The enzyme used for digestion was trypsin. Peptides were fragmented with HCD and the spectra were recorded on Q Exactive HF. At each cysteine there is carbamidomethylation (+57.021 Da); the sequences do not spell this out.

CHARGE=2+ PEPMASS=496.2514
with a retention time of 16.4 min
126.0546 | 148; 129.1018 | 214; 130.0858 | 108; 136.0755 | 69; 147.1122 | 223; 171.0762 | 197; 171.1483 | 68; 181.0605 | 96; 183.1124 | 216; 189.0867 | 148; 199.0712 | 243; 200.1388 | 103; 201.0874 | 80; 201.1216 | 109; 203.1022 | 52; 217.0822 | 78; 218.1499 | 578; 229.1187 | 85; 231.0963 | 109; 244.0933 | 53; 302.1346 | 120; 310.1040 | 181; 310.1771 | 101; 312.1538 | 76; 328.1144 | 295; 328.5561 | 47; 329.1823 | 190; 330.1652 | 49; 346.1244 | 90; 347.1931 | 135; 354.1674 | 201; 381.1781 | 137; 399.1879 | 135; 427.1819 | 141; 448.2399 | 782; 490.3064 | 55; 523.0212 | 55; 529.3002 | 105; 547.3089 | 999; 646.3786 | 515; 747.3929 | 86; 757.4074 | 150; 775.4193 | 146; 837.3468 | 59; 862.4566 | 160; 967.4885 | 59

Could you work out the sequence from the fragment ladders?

Precursor (2+) at m/z 496.2514: neutral mass 990.488 Da.

We read the y series from the C-terminus, starting from water plus a proton (19.018):
y1 147.1122: +128.0944 = K
y2 218.1499: +71.0377 = A
y3 347.1931: +129.0432 = E
y4 448.2399: +101.0468 = T
y5 547.3089: +99.0690 = V
y6 646.3786: +99.0697 = V
y7 775.4193: +129.0407 = E
y8 862.4566: +87.0373 = S
Gap between the last y ion and the whole peptide (MH+): 129.04 = E

Reading from the N-terminal end, the b series starts at a proton (1.007):
b2 217.0822: +216.0749 = a gap, perhaps D + T, or E + S
b3 346.1244: +129.0422 = E

The match is the peptide ESEVVTEAK. Its calculated mass is 990.487 Da.

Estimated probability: 99%
Peak identities: 129.10 is y1-H2O; 130.09 is y1-NH3; 147.11 is y1; 189.09 is a2; 199.07 is b2-H2O; 200.14 is y2-H2O; 201.09 is internal EA; 201.12 is y2-NH3; 203.10 is internal TE-CO; 217.08 is b2; 218.15 is y2; 229.12 is internal EV; 231.10 is internal TE; 302.13 is internal TEA; 328.11 is b3-H2O; 329.18 is y3-H2O; 330.17 is y3-NH3; 346.12 is b3; 347.19 is y3; 427.18 is b4-H2O; 448.24 is y4; 529.30 is y5-H2O; 547.31 is y5; 646.38 is y6; 757.41 is y7-H2O; 775.42 is y7; 862.46 is y8